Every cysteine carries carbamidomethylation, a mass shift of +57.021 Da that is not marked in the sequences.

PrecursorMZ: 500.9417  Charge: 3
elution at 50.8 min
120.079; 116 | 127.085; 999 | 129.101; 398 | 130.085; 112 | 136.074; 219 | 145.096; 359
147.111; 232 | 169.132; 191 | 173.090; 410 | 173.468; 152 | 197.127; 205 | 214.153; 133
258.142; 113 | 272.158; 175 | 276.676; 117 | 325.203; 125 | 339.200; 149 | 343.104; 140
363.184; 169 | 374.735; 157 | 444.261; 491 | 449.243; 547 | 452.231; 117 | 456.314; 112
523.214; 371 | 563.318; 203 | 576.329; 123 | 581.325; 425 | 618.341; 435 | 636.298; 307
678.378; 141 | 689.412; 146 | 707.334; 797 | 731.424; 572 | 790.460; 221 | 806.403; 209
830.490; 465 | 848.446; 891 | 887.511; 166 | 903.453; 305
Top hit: QIDKLPVALCSEK [0.99]
Mods: only the fixed ones
Monoisotopic mass: 1499.8018 Da
Precursor mass error: +1.0 ppm
Bonds covered: 7 of 12
Matched peaks:
| m/z | ion |
|---|---|
| 147.111 | y1 |
| 363.184 | y3 |
| 523.214 | y4 |
| 636.298 | y5 |
| 707.334 | y6 |
| 806.403 | y7 |
| 903.453 | y8 |
| 452.231 | y8^2+ |
| 129.101 | y1-18 |
| 130.085 | y1-17 |
| 258.142 | y2-18 |
| 173.090 | y3-18^2+ |
| 581.325 | b5-17 |
| 678.378 | b6-17 |
| 339.200 | b6-18^2+ |
| 214.153 | a2 |
Probable second peptide in the scan: IPTISTQLK, charge 2, m/z 500.81; its peaks: y5 576.329, y6 689.412, y7 790.460, y8 887.511

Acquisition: Sample from Labeo rohita. The sample: material: intestine tissue; treatment: vehicle (PBS injection); time: 48 hours post infection. Peptides were generated by digestion with trypsin. The instrument in this experiment was Orbitrap Fusion; ions were fragmented by HCD.